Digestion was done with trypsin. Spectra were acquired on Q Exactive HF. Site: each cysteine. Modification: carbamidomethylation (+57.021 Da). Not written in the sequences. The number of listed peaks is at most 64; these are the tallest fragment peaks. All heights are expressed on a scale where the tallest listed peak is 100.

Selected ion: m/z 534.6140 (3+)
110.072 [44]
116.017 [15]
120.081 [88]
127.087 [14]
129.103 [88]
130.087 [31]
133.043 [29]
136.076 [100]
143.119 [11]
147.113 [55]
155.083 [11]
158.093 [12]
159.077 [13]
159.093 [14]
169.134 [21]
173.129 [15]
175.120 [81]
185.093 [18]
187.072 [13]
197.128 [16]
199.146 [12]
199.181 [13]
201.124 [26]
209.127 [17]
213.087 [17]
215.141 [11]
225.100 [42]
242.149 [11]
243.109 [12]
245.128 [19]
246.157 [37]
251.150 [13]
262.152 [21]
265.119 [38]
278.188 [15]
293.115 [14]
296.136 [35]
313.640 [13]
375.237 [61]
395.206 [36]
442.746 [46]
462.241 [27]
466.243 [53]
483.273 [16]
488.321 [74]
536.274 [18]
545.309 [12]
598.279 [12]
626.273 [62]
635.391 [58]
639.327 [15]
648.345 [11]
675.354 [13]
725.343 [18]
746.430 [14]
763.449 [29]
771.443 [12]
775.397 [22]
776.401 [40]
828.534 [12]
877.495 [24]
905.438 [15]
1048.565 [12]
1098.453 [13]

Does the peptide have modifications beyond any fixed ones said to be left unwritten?
No, nothing to report.

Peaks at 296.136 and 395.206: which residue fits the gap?
The interval measures 99.070 and matches valine (V), residue mass 99.068.

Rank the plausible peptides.
SHAVACVNQFIISR (prob. 0.99)

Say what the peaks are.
[(110.07, "immonium H"), (120.08, "immonium F"), (133.04, "immonium C(cam)"), (158.09, "y1-NH3"), (173.13, "int IS-CO"), (175.12, "y1"), (201.12, "int IS"), (225.10, "b2"), (242.15, "int AVA"), (243.11, "int NQ"), (245.13, "y2-NH3"), (262.15, "y2"), (296.14, "b3"), (313.64, "b6 2+"), (375.24, "y3"), (395.21, "b4"), (466.24, "b5"), (488.32, "y4"), (598.28, "a6"), (626.27, "b6"), (635.39, "y5"), (725.34, "b7"), (746.43, "y6-NH3"), (763.45, "y6"), (877.50, "y7")]

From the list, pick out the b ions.
b2, b3, b4, b5, b6 and b7.

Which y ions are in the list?
y1, y2, y3, y4, y5, y6 and y7.

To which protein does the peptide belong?
Transportin-1 (TNPO1, Q92973), residues 200 to 213.